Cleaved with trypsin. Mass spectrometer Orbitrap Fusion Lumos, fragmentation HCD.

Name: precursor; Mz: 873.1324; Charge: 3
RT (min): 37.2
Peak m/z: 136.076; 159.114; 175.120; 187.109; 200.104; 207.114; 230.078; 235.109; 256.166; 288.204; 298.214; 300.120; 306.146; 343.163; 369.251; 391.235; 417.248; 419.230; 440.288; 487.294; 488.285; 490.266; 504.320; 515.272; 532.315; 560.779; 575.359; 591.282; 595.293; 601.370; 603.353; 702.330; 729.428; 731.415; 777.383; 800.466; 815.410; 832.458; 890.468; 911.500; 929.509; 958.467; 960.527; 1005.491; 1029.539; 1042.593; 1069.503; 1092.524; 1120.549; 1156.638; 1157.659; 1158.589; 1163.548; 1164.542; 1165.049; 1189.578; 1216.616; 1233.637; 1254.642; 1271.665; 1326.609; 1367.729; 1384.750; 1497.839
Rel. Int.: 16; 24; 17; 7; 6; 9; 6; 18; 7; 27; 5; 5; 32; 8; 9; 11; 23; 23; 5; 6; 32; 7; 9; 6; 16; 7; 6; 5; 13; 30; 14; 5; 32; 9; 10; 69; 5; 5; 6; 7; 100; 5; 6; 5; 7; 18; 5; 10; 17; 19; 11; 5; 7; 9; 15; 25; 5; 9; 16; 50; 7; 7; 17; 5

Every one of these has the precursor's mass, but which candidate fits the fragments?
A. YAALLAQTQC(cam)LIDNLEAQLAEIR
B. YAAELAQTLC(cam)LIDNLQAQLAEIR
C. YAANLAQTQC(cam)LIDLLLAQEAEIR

YAALLAQTQC(cam)LIDNLEAQLAEIR, choice A.

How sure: 0.99
Peak annotations: y8 (929.509) | y7 (800.466) | y11 (1271.665) | y6 (729.428) | b3 (306.146) | y4 (488.285) | y5 (601.370) | y2 (288.204) | y3 (417.248) | b4 (419.230) | y10 (1156.638) | b2 (235.109) | y9 (1042.593) | y1 (175.120) | b10 (1120.549) | y12 (1384.750) | y11-17 (1254.642) | b5 (532.315) | Imm-Y (136.076) | b6 (603.353) | a4 (391.235) | b7 (731.415) | internal-AALL (369.251) | b11 (1233.637) | a5 (504.320) | a2 (207.114) | internal-IDN (343.163) | internal-AAL (256.166) | y8-18 (911.500) | y12-17 (1367.729) | internal-DN (230.078) | a6 (575.359) | internal-AQ (200.104) | b9 (960.527) | internal-ALL (298.214) | b8 (832.458) | b11-17 (1216.616) | y13 (1497.839)